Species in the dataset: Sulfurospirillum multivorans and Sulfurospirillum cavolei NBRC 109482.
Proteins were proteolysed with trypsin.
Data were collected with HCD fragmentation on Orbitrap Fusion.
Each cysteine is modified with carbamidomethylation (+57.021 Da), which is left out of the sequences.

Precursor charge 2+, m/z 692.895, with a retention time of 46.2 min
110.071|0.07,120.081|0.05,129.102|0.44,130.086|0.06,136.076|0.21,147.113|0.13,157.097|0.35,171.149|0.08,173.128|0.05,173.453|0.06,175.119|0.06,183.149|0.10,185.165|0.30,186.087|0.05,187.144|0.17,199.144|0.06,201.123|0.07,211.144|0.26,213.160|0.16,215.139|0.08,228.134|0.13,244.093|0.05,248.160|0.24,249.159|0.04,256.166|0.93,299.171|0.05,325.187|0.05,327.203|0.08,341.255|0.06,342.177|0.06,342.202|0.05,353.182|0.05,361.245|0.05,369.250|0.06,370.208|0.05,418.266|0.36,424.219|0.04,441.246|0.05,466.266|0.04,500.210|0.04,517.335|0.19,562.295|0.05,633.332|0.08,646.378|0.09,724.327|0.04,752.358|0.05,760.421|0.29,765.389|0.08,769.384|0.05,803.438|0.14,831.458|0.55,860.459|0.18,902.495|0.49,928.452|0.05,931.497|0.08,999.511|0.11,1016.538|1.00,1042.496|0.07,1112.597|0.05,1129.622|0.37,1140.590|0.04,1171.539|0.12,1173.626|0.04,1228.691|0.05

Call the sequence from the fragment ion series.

The precursor at m/z 692.895, charge 2+, has a neutral mass of 1383.775 Da.

Series: y; read from: C-terminus; start: water plus a proton (19.018):
y1 147.113: +128.095 = K
y2 248.160: +101.047 = T
y3 361.245: +113.085 = L/I
y4 418.266: +57.021 = G
y5 517.335: +99.069 = V
y6 646.378: +129.043 = E
y7 760.421: +114.043 = N
y8 831.458: +71.037 = A
y9 902.495: +71.037 = A
y10 1016.538: +114.043 = N
y11 1129.622: +113.084 = L/I
y12 1228.691: +99.069 = V
From the final y ion to the whole peptide (MH+): 156.09 = maybe R, or G + V; order not shown

For the b series, read from the N-terminus and start from a proton (1.007):
b 157.097: +156.090 = maybe R, or G + V; order not shown
b 256.166: +99.069 = V
b 369.250: +113.084 = L/I

Together the steps give (156.090 Da)VLNAANEVGLTK, with each open stretch written as its mass. L stands for leucine or isoleucine, which have the same mass.

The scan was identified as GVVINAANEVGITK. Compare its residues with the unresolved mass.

156.090 Da is GV, whose residues add up to 156.090.
The peptide's calculated mass is 1383.772 Da.

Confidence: 99%
Explained peaks:
ion	m/z
y10+	1016.538
b3+	256.166
y8+	831.458
y9+	902.495
a2+	129.102
y11+	1129.622
y4+	418.266
b2+	157.097
internal VI-CO	185.165
y7+	760.421
y2+	248.160
y5+	517.335
internal IT-CO	187.144
internal VI	213.160
internal IN	228.134
y1+	147.113
y10-NH3+	999.511
y6+	646.378
internal VV-CO	171.149
internal VIN	327.203
internal IT	215.139
internal VV	199.144
a4+	341.255
b4+	369.250
y1-NH3+	130.086
y12+	1228.691
internal NA	186.087
internal INA	299.171
internal NE	244.093
internal INAA	370.208
y11-NH3+	1112.597
y3+	361.245
b5-NH3+	466.266